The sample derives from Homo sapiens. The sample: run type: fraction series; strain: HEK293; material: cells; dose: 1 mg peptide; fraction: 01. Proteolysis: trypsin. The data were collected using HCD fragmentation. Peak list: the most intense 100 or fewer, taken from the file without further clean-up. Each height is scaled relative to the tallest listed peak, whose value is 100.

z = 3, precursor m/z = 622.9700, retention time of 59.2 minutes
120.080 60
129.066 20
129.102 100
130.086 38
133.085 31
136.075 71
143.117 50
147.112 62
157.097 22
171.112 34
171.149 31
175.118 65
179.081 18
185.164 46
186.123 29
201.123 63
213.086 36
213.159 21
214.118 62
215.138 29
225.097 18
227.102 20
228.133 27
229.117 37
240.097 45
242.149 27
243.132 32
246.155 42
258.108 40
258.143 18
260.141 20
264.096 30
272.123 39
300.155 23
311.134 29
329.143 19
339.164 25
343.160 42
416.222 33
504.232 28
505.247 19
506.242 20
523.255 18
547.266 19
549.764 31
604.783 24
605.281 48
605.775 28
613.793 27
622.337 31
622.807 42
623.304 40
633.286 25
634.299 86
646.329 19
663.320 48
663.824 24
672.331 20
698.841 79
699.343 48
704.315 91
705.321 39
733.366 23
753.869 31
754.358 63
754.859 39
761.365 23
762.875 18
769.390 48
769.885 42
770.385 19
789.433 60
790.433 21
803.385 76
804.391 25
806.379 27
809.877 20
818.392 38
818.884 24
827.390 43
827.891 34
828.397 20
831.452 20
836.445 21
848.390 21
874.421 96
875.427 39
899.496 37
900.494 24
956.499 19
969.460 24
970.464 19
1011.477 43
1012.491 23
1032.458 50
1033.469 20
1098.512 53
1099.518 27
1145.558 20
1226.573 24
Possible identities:
1. (+43.01)-GIEQAVQSHAVAEEEAR (very strong, 99%)
Modified residues: carbamylation on the N-terminus
Molecular formula: C76H123N25O30
Calculated mass: 1865.8868 Da
Share of listed intensity explained: 46%
Peak assignments: {"175.118": "y1", "186.123": "a2", "214.118": "b2", "242.149": "internal-AVA", "246.155": "y2", "300.155": "internal-VAE", "311.134": "internal-EQA-H2O", "329.143": "internal-EQA", "343.160": "b3", "504.232": "y4", "506.242": "y9²⁺", "549.764": "y10²⁺", "604.783": "y11-H2O²⁺", "605.281": "y11-NH3²⁺", "613.793": "y11²⁺", "633.286": "y5", "663.320": "y12²⁺", "663.824": "y12²⁺+i", "698.841": "y13²⁺", "699.343": "y13²⁺+i", "704.315": "y6", "705.321": "y6+i", "753.869": "y14-H2O²⁺", "754.358": "y14-NH3²⁺", "754.859": "y14-NH3²⁺+i", "762.875": "y14²⁺", "769.390": "b7", "803.385": "y7", "804.391": "y7+i", "818.392": "y15-H2O²⁺", "818.884": "y15-NH3²⁺", "827.390": "y15²⁺", "827.891": "y15²⁺+i", "828.397": "y15²⁺+2i", "874.421": "y8", "875.427": "y8+i", "1011.477": "y9", "1098.512": "y10", "1099.518": "y10+i", "1145.558": "b11-H2O", "1226.573": "y11"}